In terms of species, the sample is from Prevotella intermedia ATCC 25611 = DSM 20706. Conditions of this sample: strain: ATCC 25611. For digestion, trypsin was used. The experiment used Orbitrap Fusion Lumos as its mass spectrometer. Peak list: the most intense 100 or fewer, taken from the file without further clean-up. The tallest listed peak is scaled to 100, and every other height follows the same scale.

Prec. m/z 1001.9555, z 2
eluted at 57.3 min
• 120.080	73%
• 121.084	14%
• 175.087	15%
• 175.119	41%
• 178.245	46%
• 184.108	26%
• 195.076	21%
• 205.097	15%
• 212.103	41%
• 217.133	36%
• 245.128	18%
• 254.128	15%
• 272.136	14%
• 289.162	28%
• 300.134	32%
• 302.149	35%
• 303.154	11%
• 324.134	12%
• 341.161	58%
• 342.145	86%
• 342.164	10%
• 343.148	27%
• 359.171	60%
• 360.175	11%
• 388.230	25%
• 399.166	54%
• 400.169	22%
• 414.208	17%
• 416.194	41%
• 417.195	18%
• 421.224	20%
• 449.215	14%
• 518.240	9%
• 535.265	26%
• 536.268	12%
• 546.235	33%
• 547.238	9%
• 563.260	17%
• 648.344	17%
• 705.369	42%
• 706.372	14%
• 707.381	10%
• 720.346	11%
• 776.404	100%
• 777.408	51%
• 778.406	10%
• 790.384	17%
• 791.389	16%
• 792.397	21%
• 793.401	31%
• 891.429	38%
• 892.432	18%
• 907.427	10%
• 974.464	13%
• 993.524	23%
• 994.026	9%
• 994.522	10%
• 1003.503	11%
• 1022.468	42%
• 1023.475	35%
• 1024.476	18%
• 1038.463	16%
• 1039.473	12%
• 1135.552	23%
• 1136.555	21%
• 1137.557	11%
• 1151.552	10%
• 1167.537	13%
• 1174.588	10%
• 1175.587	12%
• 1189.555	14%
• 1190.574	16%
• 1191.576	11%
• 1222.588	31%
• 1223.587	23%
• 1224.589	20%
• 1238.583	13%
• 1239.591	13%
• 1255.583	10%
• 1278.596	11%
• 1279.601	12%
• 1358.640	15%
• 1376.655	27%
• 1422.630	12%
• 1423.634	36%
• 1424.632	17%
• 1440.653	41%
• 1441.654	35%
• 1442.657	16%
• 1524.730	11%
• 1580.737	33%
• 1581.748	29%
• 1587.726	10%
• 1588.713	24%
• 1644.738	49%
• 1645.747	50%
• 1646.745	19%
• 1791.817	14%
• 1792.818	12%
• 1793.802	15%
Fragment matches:
175.119,y1 +R
289.162,y2 +N
388.230,y3 +V
648.344,y5 +PY
705.369,y6 +G
776.404,y7 +A
891.429,y8 +D
1022.468,y9 +M
1135.552,y10 +I
1222.588,y11 +S
1440.653,y12 +W(diox)
1587.726,y13 +F
1644.738,y14 +G
1791.817,y15 +F
212.103,b2 +NP
359.171,b3 +F
416.194,b4 +G
563.260,b5 +F
272.136,y2-17
1422.630,y12-18
1423.634,y12-17
195.076,b2-17
341.161,b3-18
342.145,b3-17
399.166,b4-17
546.235,b5-17
184.108,a2
535.265,a5
205.097,int(FG)
217.133,int(PF-28)
245.128,int(PF)
302.149,int(PFG)
449.215,int(PFGF)
120.080,imm. F
121.084,imm. F isotope
303.154,int(PFG) isotope
342.164,b3-18 isotope
343.148,b3-17 isotope
360.175,b3 isotope
400.169,b4-17 isotope
417.195,b4 isotope
536.268,a5 isotope
547.238,b5-17 isotope
706.372,y6 isotope
707.381,y6 2nd isotope
777.408,y7 isotope
778.406,y7 2nd isotope
892.432,y8 isotope
1023.475,y9 isotope
1024.476,y9 2nd isotope
1136.555,y10 isotope
1137.557,y10 2nd isotope
1223.587,y11 isotope
1224.589,y11 2nd isotope
1424.632,y12-17 isotope
1441.654,y12 isotope
1442.657,y12 2nd isotope
1645.747,y14 isotope
1646.745,y14 2nd isotope
1792.818,y15 isotope
Best match: NPFGFW(diox)SIMDAGPYVNR (90%)
Chemical formula: C92H127N23O26S; Monoisotopic mass: 2001.9043 Da; Precursor mass error: -3.9 ppm